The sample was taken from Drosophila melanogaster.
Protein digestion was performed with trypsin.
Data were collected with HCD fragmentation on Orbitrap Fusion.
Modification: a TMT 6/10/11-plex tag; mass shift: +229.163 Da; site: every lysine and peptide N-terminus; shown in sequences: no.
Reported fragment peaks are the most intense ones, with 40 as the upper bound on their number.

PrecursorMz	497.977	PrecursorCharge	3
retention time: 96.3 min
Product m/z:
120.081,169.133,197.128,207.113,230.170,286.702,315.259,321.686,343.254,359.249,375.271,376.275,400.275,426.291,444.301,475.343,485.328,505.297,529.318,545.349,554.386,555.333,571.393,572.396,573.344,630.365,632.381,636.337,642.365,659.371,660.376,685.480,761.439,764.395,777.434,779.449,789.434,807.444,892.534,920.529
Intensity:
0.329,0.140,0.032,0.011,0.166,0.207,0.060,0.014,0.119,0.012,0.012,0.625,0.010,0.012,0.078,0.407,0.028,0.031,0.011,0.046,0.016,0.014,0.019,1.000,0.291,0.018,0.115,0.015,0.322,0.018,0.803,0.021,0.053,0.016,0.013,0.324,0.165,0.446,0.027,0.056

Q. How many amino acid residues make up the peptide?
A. Length: 9 residues.

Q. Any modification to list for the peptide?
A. No, none.

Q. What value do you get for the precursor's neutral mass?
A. Take the m/z, subtract 1.00728, multiply what remains by 3, and you get 1490.909 Da.

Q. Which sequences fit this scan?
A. {"ITESFLPVK": "high, 99%"}

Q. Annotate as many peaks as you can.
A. 376.28 [y(1)], 475.34 [y(2)], 572.40 [y(3)], 286.70 [y(3)++], 685.48 [y(4)], 343.25 [b(1)], 444.30 [b(2)], 573.34 [b(3)], 660.38 [b(4)], 807.44 [b(5)], 920.53 [b(6)], 359.25 [y(1)-NH3], 554.39 [y(3)-H2O], 426.29 [b(2)-H2O], 555.33 [b(3)-H2O], 642.37 [b(4)-H2O], 789.43 [b(5)-H2O], 315.26 [a(1)], 545.35 [a(3)], 632.38 [a(4)], 779.45 [a(5)], 892.53 [a(6)], 169.13 [PV-CO internal], 197.13 [PV internal], 120.08 [immonium F], 230.17 [whole tag]

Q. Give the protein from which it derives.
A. MIP15309p (kuk-RB, D3DML4), residues 96 to 104 (other genes whose proteins hold it: 1).

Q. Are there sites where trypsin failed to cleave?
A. Zero.